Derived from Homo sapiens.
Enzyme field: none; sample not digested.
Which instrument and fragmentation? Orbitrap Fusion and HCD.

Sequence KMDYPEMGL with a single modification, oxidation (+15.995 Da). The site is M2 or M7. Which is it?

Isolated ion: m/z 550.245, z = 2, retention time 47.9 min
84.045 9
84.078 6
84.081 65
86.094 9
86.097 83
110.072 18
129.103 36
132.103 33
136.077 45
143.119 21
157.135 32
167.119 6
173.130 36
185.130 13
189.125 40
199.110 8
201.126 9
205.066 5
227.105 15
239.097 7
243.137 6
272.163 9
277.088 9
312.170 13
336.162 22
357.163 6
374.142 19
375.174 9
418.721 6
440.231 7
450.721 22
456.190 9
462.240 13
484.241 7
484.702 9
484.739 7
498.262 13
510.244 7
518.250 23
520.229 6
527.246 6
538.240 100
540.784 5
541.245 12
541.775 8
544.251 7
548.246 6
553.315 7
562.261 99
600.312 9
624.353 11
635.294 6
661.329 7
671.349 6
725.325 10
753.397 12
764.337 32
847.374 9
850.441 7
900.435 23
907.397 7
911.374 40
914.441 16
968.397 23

The ions b4 at 538.240, y5 at 562.261 and b6 at 764.337 fit M7 and not M2. The site is M7: KMDYPEM(+15.99)GL.

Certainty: 99%
Marked peaks:
538.240: b4
562.261: y5
86.097: L/I immonium
84.081: K-NH3 immonium
136.077: Y immonium
189.125: y2
911.374: b7
132.103: y1
764.337: b6
968.397: b8
518.250: prec-CH4SO++
336.162: y3
374.142: internal-PEM(+15.99)
227.105: internal-PE
498.262: y5-CH4SO
541.245: prec-H2O++
725.325: y6
375.174: b3
277.088: internal-EM(+15.99)
847.374: b7-CH4SO
484.702: b8++
84.045: E-H2O immonium
456.190: b7++
272.163: y3-CH4SO
199.110: internal-PE-CO
510.244: a4
544.251: y5-H2O
661.329: y6-CH4SO
907.397: y8-CH4SO
635.294: b5
357.163: b3-H2O
520.229: b4-H2O
205.066: internal-M(+15.99)G